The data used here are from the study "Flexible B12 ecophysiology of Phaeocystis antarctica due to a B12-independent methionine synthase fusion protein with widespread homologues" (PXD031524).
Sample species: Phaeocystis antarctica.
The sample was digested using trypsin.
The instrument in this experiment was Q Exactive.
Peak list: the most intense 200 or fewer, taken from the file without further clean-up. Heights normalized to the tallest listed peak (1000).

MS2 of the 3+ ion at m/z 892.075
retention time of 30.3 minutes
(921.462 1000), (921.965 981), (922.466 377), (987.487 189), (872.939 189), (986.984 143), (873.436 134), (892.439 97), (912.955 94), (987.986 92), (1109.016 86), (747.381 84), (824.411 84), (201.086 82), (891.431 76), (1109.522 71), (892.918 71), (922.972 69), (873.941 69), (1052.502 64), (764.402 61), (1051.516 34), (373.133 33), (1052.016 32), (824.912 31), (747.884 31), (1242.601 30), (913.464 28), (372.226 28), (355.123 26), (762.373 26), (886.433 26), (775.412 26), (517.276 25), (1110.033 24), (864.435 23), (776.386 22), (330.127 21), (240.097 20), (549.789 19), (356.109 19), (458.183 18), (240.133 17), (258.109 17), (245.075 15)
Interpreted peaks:
| m/z | ion |
|---|---|
| 886.433 | y8 |
| 824.411 | y15^2 |
| 872.939 | y16^2 |
| 921.462 | y17^2 |
| 986.984 | y18^2 |
| 1109.016 | y20^2 |
| 201.086 | b2 |
| 330.127 | b3 |
| 458.183 | b4 |
| 912.955 | y17-17^2 |
| 240.097 | int(EQ-18) |
| 240.133 | int(PAA) |
| 245.075 | int(DE) |
| 258.109 | int(EQ) |
| 355.123 | int(EQD-18) |
| 373.133 | int(EQD) |
| 824.912 | y15^2 isotope |
| 873.436 | y16^2 isotope |
| 873.941 | y16^2 2nd isotope |
| 913.464 | y17-17^2 isotope |
| 921.965 | y17^2 isotope |
| 922.466 | y17^2 2nd isotope |
| 922.972 | y17^2 3rd isotope |
| 987.487 | y18^2 isotope |
| 987.986 | y18^2 2nd isotope |
| 1109.522 | y20^2 isotope |
| 1110.033 | y20^2 2nd isotope |
Possible identities:
#1 AEEQDEMPPPPARPNEPAAQSQER - very likely
Modified residues: none
Monoisotopic mass: 2673.2089 Da
Cleavages seen: 8 of 23
Measured neutral mass: 2673.203 Da
Order not fixed by the main ion series: A1-E2, D5-E6, P10-E16, P17-R24